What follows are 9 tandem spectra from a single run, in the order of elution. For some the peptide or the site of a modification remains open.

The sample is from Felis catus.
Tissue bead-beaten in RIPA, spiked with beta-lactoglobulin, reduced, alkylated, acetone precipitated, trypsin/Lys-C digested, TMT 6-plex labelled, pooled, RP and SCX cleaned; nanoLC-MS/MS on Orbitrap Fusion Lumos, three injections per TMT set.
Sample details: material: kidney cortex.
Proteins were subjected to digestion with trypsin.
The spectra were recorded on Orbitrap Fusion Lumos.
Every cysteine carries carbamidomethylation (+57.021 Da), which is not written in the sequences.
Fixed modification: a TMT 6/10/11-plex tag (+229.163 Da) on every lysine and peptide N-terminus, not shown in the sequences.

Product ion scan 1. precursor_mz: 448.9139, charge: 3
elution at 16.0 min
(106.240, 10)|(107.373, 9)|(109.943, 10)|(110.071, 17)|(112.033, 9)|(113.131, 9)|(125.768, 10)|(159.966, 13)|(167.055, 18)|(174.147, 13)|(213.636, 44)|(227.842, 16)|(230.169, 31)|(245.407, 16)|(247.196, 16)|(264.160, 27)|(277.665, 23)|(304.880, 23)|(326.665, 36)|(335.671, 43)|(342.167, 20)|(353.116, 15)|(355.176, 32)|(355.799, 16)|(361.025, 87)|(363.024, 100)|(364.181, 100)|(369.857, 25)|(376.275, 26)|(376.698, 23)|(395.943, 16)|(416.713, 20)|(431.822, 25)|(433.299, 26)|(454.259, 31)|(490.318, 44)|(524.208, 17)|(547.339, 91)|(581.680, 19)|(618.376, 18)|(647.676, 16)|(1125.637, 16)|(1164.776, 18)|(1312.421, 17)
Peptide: SHTDGAGGGK
Confidence: 99%
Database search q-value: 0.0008
Protein: Actin interacting protein 3-like C-terminal domain-containing protein (KIAA1217, A0ABI7XN02)
Ions assigned:
110.071 imm. H
230.169 intact tag
326.665 b(4)-H2O²⁺
335.671 b(4)²⁺
355.176 b(5)-H2O²⁺
364.181 b(5)²⁺
376.275 y(1)
433.299 y(2)
454.259 b(2)
490.318 y(3)
547.339 y(4)
618.376 y(5)

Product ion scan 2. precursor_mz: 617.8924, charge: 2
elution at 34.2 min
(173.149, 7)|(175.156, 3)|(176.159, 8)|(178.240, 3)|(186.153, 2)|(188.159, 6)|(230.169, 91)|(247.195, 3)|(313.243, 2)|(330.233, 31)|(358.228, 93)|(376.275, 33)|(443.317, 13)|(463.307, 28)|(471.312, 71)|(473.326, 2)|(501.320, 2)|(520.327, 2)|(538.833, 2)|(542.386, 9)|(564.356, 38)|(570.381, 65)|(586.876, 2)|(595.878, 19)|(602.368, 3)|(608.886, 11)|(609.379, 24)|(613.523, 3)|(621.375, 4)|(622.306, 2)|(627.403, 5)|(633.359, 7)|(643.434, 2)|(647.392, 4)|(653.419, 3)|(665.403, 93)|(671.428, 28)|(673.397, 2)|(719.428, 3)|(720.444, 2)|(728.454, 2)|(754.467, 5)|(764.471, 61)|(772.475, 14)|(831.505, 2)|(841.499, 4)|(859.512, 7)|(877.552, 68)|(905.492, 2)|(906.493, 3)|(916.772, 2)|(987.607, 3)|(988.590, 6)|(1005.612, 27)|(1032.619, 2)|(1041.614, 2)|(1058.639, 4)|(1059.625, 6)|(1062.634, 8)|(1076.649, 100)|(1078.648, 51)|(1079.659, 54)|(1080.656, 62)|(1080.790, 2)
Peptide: QLVTTSK
Confidence: 99%
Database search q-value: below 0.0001
Protein: Fibrinogen alpha chain (FGA, A0ABI7Z0H7)
Ions assigned:
230.169 intact tag
330.233 a(1)
358.228 b(1)
376.275 y(1)
443.317 a(2)
463.307 y(2)
471.312 b(2)
542.386 a(3)
564.356 y(3)
570.381 b(3)
608.886 precursor-H2O²⁺
609.379 precursor-NH3²⁺
643.434 a(4)
647.392 y(4)-H2O
653.419 b(4)-H2O
665.403 y(4)
671.428 b(4)
754.467 b(5)-H2O
764.471 y(5)
772.475 b(5)
841.499 b(6)-H2O
859.512 b(6)
877.552 y(6)

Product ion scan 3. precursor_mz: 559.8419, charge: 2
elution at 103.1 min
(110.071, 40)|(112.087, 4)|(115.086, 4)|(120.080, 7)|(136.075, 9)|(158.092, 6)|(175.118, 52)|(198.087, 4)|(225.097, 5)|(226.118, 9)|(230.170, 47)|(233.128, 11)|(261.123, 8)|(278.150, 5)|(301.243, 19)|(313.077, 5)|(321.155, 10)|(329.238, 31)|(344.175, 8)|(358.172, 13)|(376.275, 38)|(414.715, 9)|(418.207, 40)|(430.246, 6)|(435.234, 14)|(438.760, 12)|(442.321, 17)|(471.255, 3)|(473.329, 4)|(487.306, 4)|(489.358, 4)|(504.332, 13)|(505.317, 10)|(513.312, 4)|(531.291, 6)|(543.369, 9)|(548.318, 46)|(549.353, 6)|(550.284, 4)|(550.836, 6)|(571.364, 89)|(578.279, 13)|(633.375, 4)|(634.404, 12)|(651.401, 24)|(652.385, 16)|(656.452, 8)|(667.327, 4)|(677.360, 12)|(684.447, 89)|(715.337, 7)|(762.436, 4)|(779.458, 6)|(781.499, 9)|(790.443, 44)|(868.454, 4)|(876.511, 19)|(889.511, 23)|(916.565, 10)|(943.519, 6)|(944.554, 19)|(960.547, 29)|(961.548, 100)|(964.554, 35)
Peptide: VLELPYR
Confidence: 99%
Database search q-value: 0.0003
Protein: Serpin domain-containing protein (SERPINB1, A0ABI7ZJH1)
Ions assigned:
112.087 imm. R-NH3
136.075 imm. Y
158.092 y(1)-NH3
175.118 y(1)
230.170 intact tag
233.128 int. PY-CO
261.123 int. PY
301.243 a(1)
321.155 y(2)-NH3
329.238 b(1)
418.207 y(3)-NH3
435.234 y(3)
442.321 b(2)
531.291 y(4)-NH3
543.369 a(3)
548.318 y(4)
550.836 precursor-H2O²⁺
571.364 b(3)
656.452 a(4)
677.360 y(5)
684.447 b(4)
781.499 b(5)
790.443 y(6)
916.565 a(6)
944.554 b(6)

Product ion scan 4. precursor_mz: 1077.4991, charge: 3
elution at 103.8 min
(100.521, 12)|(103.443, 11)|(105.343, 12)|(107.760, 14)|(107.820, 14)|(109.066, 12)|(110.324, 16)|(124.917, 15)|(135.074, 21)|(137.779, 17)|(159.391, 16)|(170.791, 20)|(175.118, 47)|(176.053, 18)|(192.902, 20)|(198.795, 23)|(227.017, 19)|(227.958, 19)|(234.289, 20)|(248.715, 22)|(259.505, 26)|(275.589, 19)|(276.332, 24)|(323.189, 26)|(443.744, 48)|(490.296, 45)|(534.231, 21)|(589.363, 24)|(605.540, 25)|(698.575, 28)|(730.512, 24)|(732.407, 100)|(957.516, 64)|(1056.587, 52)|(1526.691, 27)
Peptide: LSTSNPGAVCETEMSSCNETQEVTTIR
Confidence: 60%
Ions assigned:
175.118 y(1)
490.296 y(4)
589.363 y(5)
732.407 b(5)
957.516 b(8)
1056.587 b(9)

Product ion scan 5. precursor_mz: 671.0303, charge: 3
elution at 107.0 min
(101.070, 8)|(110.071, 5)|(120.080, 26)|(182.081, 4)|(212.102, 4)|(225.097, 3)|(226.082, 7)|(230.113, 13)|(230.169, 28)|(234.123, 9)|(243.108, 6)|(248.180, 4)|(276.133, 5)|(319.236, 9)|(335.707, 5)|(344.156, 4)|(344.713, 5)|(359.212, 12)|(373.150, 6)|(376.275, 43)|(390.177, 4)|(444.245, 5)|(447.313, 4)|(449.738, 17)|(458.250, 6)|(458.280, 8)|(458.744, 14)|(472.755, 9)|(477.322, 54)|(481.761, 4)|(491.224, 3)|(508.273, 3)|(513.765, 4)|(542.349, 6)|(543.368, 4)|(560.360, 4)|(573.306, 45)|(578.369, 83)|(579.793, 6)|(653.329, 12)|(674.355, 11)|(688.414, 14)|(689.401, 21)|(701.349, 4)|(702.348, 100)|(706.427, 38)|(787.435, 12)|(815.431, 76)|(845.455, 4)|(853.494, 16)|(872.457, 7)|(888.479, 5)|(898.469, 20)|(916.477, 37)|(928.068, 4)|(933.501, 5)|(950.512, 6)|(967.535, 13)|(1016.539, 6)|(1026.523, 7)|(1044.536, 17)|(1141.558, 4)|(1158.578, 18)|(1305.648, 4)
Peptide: EVDELTQNFQTTK
Confidence: 99%
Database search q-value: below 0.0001
Protein: Niban 1/2/3 domain-containing protein (NIBAN1, A0ABI7WMA9)
Ions assigned:
101.070 imm. Q
120.080 imm. F
212.102 int. TQ-H2O
230.113 int. TQ
230.169 intact tag
243.108 int. QN
276.133 int. FQ
344.156 int. TQN
344.713 y(4)-H2O²⁺
359.212 b(1)
376.275 y(1)
390.177 int. QNF
458.280 b(2)
477.322 y(2)
491.224 int. TQNF
560.360 y(3)-H2O
573.306 b(3)
578.369 y(3)
674.355 a(4)
688.414 y(4)-H2O
689.401 y(4)-NH3
702.348 b(4)
706.427 y(4)
787.435 a(5)
815.431 b(5)
853.494 y(5)
888.479 a(6)
898.469 b(6)-H2O
916.477 b(6)
950.512 y(6)-NH3
967.535 y(6)
1016.539 a(7)
1026.523 b(7)-H2O
1044.536 b(7)
1141.558 b(8)-NH3
1158.578 b(8)
1305.648 b(9)

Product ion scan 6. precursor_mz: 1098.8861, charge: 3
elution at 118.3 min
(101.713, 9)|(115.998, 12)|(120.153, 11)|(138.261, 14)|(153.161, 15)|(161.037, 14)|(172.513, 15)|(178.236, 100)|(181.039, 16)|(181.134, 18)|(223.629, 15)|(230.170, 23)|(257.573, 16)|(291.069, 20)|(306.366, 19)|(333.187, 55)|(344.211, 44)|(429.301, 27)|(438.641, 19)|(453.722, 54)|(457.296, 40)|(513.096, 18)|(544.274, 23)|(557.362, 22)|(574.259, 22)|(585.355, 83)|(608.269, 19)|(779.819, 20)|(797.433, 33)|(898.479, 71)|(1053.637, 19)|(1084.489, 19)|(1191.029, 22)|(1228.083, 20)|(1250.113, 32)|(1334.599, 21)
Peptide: NLQPDTPYTVTVVPVYAEGDGGRTSDTGR
Confidence: 90%
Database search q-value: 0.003
Protein: Collagen type XII alpha 1 chain (COL12A1, A0ABI7XGY5)
Ions assigned:
230.170 intact tag
333.187 y(3)
344.211 b(1)
429.301 a(2)
453.722 y(9)²⁺
457.296 b(2)
557.362 a(3)
585.355 b(3)
797.433 b(5)
898.479 b(6)

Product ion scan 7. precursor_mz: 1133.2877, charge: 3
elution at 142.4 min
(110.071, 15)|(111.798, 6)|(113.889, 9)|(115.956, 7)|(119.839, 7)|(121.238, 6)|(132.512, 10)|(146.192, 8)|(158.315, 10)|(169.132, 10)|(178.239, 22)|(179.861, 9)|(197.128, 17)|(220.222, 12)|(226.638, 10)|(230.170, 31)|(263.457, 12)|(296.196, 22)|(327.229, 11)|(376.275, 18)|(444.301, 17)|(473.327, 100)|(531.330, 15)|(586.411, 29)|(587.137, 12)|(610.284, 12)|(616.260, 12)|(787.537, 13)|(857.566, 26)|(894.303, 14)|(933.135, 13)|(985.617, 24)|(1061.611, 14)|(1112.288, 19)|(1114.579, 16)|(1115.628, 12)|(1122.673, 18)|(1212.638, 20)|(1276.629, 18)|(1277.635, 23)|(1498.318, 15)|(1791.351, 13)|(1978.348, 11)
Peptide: TLSQNM[+15.9949]EQVPVVFEDVTLHQATVLPK
Confidence: 90%
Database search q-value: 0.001
Protein: Fatty acid synthase (FASN, A0ABI7YDG3)
Ions assigned:
110.071 imm. H
169.132 int. VP-CO
197.128 int. VP
230.170 intact tag
296.196 int. VPV
376.275 y(1)
444.301 b(2)
473.327 y(2)
531.330 b(3)
586.411 y(3)
857.566 y(6)
985.617 y(7)
1061.611 y(17)²⁺
1122.673 y(8)
1212.638 b(9)-CH4SO
1276.629 b(9)
1277.635 b(9) isotope

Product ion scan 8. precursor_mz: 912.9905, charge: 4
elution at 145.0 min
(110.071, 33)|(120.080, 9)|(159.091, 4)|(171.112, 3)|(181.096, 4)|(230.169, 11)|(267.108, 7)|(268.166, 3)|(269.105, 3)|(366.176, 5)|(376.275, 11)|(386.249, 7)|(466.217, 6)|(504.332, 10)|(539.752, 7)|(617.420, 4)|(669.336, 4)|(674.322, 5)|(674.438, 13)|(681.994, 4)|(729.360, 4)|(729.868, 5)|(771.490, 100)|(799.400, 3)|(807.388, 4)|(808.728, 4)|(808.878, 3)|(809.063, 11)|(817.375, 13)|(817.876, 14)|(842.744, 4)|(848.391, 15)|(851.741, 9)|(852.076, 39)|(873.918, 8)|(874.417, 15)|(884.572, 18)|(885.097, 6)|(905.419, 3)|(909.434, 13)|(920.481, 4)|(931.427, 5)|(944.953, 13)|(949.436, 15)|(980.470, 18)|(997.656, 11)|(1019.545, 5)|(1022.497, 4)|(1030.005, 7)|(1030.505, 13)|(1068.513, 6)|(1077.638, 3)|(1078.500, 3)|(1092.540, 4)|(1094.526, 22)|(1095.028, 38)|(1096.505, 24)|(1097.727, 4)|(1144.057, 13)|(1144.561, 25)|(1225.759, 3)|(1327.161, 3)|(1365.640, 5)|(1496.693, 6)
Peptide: SQSSNDTFPTAMHIAAAVEVHEVLLPGLQK
Confidence: 99%
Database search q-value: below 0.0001
Protein: Fumarate hydratase, mitochondrial (FH, A0ABI7WHS5)
Ions assigned:
110.071 imm. H
120.080 imm. F
171.112 int. AV
230.169 intact tag
267.108 int. HE
268.166 int. LPG
269.105 int. MH
366.176 int. EVH
376.275 y(1)
386.249 y(5)²⁺
504.332 y(2)
617.420 y(3)
674.438 y(4)
771.490 y(5)
808.728 b(21)³⁺
809.063 b(21)³⁺ isotope
817.375 b(13)²⁺
817.876 b(13)²⁺ isotope
848.391 b(6)
851.741 b(22)³⁺
873.918 b(14)²⁺
874.417 b(14)²⁺ isotope
884.572 y(6)
909.434 b(15)²⁺
931.427 b(7)-H2O
944.953 b(16)²⁺
949.436 b(7)
980.470 b(17)²⁺
997.656 y(7)
1030.005 b(18)²⁺
1030.505 b(18)²⁺ isotope
1068.513 a(8)
1078.500 b(8)-H2O
1094.526 b(19)²⁺
1095.028 b(19)²⁺ isotope
1096.505 b(8)
1144.057 b(20)²⁺
1144.561 b(20)²⁺ isotope
1225.759 y(9)
1365.640 b(11)
1496.693 b(12)

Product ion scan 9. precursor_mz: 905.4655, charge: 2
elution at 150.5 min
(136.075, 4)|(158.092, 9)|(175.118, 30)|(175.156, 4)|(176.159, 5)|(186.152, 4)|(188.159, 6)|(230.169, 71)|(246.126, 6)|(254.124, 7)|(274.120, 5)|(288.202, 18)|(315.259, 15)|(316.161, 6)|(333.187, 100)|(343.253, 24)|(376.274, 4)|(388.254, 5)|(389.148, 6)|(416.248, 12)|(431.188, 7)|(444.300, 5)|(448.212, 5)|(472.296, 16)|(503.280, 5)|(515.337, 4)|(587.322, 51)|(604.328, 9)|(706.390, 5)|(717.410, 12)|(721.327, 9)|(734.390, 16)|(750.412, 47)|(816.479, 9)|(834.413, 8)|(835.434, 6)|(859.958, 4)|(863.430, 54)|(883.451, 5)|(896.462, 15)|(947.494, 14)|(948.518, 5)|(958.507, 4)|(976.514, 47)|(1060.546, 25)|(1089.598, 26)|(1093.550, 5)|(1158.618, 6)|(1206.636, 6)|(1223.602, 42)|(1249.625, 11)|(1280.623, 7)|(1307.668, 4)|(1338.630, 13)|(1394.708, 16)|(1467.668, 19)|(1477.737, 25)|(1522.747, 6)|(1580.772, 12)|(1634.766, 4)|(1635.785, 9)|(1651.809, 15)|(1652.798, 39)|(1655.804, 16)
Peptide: LEDFELLCLDGTR
Confidence: 99%
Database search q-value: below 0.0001
Protein: Lactotransferrin (LTF, A0ABI7ZHK1)
Ions assigned:
158.092 y(1)-NH3
175.118 y(1)
230.169 intact tag
246.126 int. LC-CO
274.120 int. LC
315.259 a(1)
316.161 y(3)-NH3
333.187 y(3)
343.253 b(1)
389.148 int. CLD
431.188 y(4)-NH3
444.300 a(2)
448.212 y(4)
472.296 b(2)
587.322 b(3)
706.390 a(4)
721.327 y(6)
734.390 b(4)
834.413 y(7)
835.434 a(5)
863.430 b(5)
896.462 precursor-H2O²⁺
947.494 y(8)
948.518 a(6)
958.507 b(6)-H2O
976.514 b(6)
1089.598 b(7)
1223.602 y(10)
1249.625 b(8)
1338.630 y(11)
1467.668 y(12)
1477.737 b(10)